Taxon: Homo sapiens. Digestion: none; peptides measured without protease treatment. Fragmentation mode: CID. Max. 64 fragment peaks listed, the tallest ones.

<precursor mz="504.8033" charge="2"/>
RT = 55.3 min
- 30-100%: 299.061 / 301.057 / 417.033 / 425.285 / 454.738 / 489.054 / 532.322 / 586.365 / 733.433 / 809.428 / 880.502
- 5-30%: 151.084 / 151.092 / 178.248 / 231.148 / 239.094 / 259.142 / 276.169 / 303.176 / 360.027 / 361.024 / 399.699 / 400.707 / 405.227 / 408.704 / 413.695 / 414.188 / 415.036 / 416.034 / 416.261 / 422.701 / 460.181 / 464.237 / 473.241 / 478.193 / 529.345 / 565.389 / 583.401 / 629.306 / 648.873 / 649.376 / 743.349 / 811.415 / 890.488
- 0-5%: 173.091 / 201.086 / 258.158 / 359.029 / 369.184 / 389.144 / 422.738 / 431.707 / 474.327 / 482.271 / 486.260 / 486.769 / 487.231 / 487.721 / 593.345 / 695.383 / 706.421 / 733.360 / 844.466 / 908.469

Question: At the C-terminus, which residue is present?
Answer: R, that is, arginine.

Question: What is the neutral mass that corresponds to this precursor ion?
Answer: 1007.592 Da. Working: subtract the proton mass 1.00728 from the m/z, then multiply by 2.

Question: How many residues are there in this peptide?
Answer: Its length is 9 residues.

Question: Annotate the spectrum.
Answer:
- 303.176: y3
- 416.261: y4
- 529.345: y5
- 586.365: y6
- 733.433: y7
- 880.502: y8
- 276.169: b2
- 593.345: b5
- 706.421: b6
- 258.158: b2-H2O
- 259.142: b2-NH3
- 405.227: b3-H2O

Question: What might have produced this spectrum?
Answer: KFFGLLAGR
P(correct): 99%
Likely co-fragmented peptide: AEGGYPLRF, 2+, precursor 505.26. Ions: b2 201.086, b5 478.193, y4 532.322, y5 695.383, y7 809.428